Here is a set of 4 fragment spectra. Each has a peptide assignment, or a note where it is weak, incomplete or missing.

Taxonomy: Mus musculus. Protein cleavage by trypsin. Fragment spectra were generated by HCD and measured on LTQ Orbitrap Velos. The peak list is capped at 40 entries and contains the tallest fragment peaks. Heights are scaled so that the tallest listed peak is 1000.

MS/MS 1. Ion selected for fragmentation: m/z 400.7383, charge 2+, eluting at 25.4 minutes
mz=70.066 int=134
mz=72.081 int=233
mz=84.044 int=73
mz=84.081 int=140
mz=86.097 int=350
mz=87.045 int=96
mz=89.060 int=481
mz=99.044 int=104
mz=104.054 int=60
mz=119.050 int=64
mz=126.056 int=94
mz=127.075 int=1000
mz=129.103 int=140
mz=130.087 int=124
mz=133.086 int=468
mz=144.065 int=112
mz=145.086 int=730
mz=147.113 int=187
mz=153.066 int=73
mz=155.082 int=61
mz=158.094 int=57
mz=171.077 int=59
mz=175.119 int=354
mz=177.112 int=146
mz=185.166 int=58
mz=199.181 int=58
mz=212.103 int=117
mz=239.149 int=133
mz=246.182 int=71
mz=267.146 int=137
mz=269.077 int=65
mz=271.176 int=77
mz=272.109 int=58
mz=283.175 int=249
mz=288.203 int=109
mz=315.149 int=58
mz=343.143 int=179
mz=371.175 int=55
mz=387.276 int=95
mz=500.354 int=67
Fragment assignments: y1 147.113, y2 246.182, b2 155.082, b3 212.103, b4 343.143, y1-18 129.103, y1-17 130.087, a1 70.066, a4 315.149, immonium V 72.081, immonium K-17 84.081, immonium L/I 86.097, immonium M 104.054
Proposed sequence: (+26)-AGGMVLVK
Estimated confidence: 70%
Not ruled out: something else [30%]

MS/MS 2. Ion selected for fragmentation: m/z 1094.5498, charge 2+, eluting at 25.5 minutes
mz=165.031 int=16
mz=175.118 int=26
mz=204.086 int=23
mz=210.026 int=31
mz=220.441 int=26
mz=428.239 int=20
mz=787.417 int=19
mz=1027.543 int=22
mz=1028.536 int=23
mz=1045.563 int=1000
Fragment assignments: y1 175.118, y8 1045.563, y8-18 1027.543, y8-17 1028.536
Proposed sequence: EAQEVKDVDQNLMDRLQR as its M+1 isotope
Estimated confidence: 25%
Not ruled out: something else [75%]

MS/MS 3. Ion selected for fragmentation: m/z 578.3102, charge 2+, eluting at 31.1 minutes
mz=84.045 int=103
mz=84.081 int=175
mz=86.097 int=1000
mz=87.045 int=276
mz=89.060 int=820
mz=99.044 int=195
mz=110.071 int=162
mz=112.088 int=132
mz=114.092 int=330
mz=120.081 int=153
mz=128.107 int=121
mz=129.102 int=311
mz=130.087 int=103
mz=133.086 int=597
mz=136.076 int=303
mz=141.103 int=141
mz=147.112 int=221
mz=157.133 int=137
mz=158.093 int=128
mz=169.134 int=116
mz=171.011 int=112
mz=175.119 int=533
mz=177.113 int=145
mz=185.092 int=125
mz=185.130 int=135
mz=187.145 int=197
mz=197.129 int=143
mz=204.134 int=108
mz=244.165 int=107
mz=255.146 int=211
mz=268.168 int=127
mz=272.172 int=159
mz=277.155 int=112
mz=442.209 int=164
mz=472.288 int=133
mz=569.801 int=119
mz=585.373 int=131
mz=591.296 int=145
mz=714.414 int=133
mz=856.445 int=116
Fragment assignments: y1 175.119, y2 272.172, y4 472.288, y5 585.373, y6 714.414, b4 442.209, y1-17 158.093, y2-17 255.146, p-17^2 569.801, immonium E-18 84.045, immonium L/I 86.097, immonium R-17 112.088
Proposed sequence: (+26)-RGSDELTVPR
Estimated confidence: 85%
Not ruled out: something else [15%]

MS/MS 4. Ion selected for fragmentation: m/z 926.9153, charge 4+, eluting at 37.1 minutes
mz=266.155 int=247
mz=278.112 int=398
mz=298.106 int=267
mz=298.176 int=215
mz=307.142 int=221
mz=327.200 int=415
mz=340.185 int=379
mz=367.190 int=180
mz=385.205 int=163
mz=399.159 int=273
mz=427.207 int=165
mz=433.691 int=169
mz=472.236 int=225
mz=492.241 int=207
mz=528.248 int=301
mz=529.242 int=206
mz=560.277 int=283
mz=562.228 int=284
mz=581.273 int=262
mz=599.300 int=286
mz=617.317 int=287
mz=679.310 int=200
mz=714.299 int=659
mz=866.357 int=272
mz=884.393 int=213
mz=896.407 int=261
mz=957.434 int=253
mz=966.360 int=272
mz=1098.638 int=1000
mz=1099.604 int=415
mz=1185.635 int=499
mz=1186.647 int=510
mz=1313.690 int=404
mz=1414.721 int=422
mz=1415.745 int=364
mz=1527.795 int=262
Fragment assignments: y2 298.106, y3 399.159, y4 562.228, b5 528.248, b7 714.299, b6-18 581.273
Proposed sequence: TPQNSADC(cam)TYNLSSTLTLTSTQYNSHKEYTC(triox)K
Estimated confidence: 40%
Not ruled out: something else [60%]